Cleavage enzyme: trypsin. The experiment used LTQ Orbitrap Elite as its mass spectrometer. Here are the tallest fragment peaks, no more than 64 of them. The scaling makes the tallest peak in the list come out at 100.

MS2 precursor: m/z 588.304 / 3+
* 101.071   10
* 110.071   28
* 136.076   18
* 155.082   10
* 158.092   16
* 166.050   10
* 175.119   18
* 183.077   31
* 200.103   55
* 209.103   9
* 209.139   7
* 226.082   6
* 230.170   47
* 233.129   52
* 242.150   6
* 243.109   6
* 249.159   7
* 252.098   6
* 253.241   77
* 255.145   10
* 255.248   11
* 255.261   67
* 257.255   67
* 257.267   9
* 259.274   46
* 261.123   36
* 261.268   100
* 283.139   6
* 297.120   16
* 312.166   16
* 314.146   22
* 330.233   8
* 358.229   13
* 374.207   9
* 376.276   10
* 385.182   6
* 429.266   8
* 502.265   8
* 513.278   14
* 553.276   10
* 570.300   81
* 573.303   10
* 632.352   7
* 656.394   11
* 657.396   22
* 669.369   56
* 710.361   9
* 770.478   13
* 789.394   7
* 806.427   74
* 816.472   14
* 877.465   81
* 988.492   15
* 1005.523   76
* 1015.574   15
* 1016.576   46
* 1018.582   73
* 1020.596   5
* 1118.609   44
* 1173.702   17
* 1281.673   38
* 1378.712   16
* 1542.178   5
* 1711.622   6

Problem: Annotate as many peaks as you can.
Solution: 175.119 = y1 +R | 513.278 = y5 | 570.300 = y6 +G | 669.369 = y7 +V | 806.427 = y8 +H | 877.465 = y9 +A | 1005.523 = y10 +Q | 1118.609 = y11 +L | 1281.673 = y12 +Y | 1378.712 = y13 +P | 200.103 = b2 +AQ | 314.146 = b3 +N | 385.182 = b4 +A | 158.092 = y1-NH3 | 255.145 = y2-NH3 | 312.166 = y3-NH3 | 553.276 = y6-NH3 | 789.394 = y8-NH3 | 988.492 = y10-NH3 | 183.077 = b2-NH3 | 297.120 = b3-NH3 | 155.082 = GP internal | 209.103 = AH internal | 233.129 = PY-CO internal | 242.150 = LQ internal | 243.109 = QN internal | 261.123 = PY internal | 283.139 = NAP internal | 374.207 = PYL internal | 502.265 = PYLQ internal | 573.303 = PYLQA internal | 710.361 = PYLQAH internal | 101.071 = imm Q | 110.071 = imm H | 136.076 = imm Y

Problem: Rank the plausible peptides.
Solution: AQNAPYLQAHVGPSGPR
Confidence: very high
Alternatives: none in contention

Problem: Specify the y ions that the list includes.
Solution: y1, y5, y6, y7, y8, y9, y10, y11, y12 and y13.